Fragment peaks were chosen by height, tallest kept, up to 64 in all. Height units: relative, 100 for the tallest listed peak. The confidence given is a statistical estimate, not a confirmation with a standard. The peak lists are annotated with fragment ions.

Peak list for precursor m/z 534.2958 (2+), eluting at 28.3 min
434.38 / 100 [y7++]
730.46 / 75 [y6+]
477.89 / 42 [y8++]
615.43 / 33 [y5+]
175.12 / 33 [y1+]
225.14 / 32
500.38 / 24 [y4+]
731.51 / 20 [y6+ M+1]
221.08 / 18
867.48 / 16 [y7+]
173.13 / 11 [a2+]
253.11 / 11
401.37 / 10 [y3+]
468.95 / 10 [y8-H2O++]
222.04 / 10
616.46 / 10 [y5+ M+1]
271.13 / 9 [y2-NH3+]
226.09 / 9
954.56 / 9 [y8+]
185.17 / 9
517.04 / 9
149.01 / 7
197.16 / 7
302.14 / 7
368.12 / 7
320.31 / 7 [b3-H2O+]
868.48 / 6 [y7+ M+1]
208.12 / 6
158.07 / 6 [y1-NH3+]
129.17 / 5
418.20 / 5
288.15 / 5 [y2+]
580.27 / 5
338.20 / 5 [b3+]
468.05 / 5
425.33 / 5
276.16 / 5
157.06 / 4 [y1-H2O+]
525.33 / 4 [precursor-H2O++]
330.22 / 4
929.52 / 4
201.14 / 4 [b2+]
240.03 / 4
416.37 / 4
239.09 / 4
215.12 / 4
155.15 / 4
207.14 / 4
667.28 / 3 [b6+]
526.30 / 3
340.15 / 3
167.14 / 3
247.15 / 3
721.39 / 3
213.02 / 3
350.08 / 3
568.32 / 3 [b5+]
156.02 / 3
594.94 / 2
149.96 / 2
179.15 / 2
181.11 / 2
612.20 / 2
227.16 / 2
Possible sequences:
#1 LSHDDVIIR 99%
Formula: C46H78N14O15 | Mass error: -0.1 ppm | Backbone bonds with an ion: 8 of 8 | Species: Mycolicibacterium smegmatis | Order not fixed by the main ion series: none

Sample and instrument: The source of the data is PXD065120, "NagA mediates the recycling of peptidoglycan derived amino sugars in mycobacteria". Organism of origin: Mycolicibacterium smegmatis. Conditions of this sample: material: whole cells; medium: Middlebrook 7H9; time: mid-exponential phase (OD600 0.8); genotype: nagA deletion mutant. The peptides result from digestion with trypsin. Source instrument: Orbitrap Fusion. Fragment tolerance: 0.5 m/z.